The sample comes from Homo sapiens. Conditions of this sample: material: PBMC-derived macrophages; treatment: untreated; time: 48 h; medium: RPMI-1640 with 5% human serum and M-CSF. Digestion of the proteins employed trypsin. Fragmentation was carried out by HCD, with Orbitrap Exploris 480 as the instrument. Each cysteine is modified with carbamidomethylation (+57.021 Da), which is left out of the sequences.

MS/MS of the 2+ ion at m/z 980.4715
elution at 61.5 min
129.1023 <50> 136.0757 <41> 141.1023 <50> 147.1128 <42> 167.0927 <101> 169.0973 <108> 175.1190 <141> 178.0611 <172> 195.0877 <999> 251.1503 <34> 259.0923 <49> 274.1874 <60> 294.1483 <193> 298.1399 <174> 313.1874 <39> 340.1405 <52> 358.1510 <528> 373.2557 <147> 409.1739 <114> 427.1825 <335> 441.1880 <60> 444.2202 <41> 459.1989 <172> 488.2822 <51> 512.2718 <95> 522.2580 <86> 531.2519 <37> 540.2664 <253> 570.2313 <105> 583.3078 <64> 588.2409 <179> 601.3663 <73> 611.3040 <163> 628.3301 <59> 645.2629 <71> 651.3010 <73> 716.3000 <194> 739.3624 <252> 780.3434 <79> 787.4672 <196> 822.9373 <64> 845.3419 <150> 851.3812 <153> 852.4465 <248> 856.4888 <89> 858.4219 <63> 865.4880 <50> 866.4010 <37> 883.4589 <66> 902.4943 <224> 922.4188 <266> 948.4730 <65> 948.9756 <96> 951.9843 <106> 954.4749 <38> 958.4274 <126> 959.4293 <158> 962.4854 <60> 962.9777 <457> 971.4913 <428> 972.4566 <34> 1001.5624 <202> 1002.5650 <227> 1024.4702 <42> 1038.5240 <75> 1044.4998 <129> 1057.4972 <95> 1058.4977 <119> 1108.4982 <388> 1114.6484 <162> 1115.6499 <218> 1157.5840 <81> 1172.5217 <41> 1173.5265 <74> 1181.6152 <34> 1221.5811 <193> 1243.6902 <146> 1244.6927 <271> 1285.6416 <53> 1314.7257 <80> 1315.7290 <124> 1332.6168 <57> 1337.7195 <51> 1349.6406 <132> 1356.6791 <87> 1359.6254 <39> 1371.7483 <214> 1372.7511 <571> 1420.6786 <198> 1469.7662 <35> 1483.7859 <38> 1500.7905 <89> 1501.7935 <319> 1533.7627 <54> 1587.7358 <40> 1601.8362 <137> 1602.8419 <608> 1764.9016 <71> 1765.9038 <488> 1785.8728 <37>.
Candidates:
#1 PAEELAQLWAAEELDM(ox)K: 99%
Elemental formula: C86H134N20O30S
Theoretical neutral mass: 1958.9295 Da
Precursor error: -0.6 ppm
Share of listed intensity explained: 31%
Bond coverage: 15 of 16
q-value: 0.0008
From protein: Aminopeptidase B (RNPEP, Q9H4A4)
Position in protein: 504-520
Taxon: Homo sapiens
Precursor neutral mass: 1958.928 Da
Stretches of unproven order: P1-A2
Peak assignments: y1 147.1128; y2 294.1483; y3 409.1739; y4 522.2580; y5 651.3010; y6 780.3434; y7 851.3812; y8 922.4188; y9 1108.4982; y10 1221.5811; y11 1349.6406; y12 1420.6786; y13 1533.7627; b2 169.0973; b3 298.1399; b4 427.1825; b5 540.2664; b6 611.3040; b7 739.3624; b8 852.4465; b9 1038.5240; y1-H2O 129.1023; y8-CH4SO 858.4219; y9-CH4SO 1044.4998; y10-CH4SO 1157.5840; y11-CH4SO 1285.6416; y11-NH3 1332.6168; y12-CH4SO 1356.6791; y13-CH4SO 1469.7662; a2 141.1023; a5 512.2718; a6 583.3078; prec-CH4SO^2 948.4730; internal LAQ 313.1874; prec-CH4SO^2 iso1 948.9756